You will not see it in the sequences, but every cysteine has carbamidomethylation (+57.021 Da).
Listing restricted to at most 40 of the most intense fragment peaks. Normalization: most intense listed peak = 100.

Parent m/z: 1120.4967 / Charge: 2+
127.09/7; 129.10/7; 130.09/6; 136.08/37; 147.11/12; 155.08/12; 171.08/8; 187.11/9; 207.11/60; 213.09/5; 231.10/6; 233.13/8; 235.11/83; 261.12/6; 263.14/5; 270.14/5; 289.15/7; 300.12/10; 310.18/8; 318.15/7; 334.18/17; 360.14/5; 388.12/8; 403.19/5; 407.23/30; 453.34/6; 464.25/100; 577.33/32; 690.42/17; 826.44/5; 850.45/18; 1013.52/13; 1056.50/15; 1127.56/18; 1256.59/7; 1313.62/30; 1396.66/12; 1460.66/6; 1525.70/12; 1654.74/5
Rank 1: AYVSTEEM(ox)GENYCLLGPYK [near certain]
Mods: oxidation on M8 | Formula: C98H146N22O34S2 | Monoisotopic mass: 2238.9813 Da | Error: -1.1 ppm | Intensity explained: 90% | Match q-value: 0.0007 | Measured neutral mass: 2238.979 Da
Annotation: 464.25 = y4 | 235.11 = b2 | 207.11 = a2 | 136.08 = imm Y | 577.33 = y5 | 1313.62 = y11 | 407.23 = y3 | 850.45 = y7 | 1127.56 = y9 | 334.18 = b3 | 690.42 = y6 | 1013.52 = y8 | 1396.66 = y12-CH4SO | 147.11 = y1 | 1525.70 = y13-CH4SO | 155.08 = internal-GP | 187.11 = internal-VS | 233.13 = internal-PY-CO | 310.18 = y2 | 129.10 = y1-H2O | 318.15 = internal-GPY | 127.09 = internal-GP-CO | 1256.59 = y10 | 261.12 = internal-PY | 1460.66 = y12 | 231.10 = internal-TE | 130.09 = y1-NH3 | 213.09 = internal-TE-H2O | 1654.74 = y14-CH4SO | 360.14 = internal-TEE | 263.14 = internal-YV

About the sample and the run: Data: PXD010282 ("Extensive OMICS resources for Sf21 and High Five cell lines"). Species in the dataset: Spodoptera frugiperda and Trichoplusia ni. Proteins were proteolysed with trypsin. Note that fragments of known charge are reported as if singly charged.